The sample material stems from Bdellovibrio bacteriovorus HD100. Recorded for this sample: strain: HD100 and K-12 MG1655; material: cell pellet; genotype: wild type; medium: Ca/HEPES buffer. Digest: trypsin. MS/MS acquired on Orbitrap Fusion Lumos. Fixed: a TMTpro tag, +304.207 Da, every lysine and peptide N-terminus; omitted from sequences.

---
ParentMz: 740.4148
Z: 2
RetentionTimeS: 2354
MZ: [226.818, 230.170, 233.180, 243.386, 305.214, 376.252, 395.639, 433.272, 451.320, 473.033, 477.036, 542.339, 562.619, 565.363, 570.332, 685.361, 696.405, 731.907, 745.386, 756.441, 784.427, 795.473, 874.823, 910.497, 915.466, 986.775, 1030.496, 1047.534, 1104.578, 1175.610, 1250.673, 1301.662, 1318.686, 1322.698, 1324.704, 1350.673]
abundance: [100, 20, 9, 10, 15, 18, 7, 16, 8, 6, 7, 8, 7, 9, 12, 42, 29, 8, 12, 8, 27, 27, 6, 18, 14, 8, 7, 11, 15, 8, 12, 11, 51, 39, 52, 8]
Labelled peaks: y1 = 451.320, y2 = 565.363, y3 = 696.405, y4 = 795.473, y5 = 910.497, y7 = 1104.578, b1 = 376.252, b2 = 433.272, b3 = 570.332, b4 = 685.361, b5 = 784.427, b6 = 915.466, a3 = 542.339, precursor-NH3^2+ = 731.907, cleaved tag = 305.214
Leading candidate: AGHDVMNK [very high, 99%]
Modified residues: only the fixed ones
Chemical formula: C51[13C]14H108N14[15N]4O18S
Calculated mass: 1478.8161 Da
Precursor error: -0.7 ppm
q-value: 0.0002
Protein match: UDP-3-O-acyl-N-acetylglucosamine deacetylase (lpxC, Q6MKC0)
Location: 260-267
Organism: Bdellovibrio bacteriovorus
Precursor neutral mass: 1478.815 Da
Residues whose order the peaks leave open: none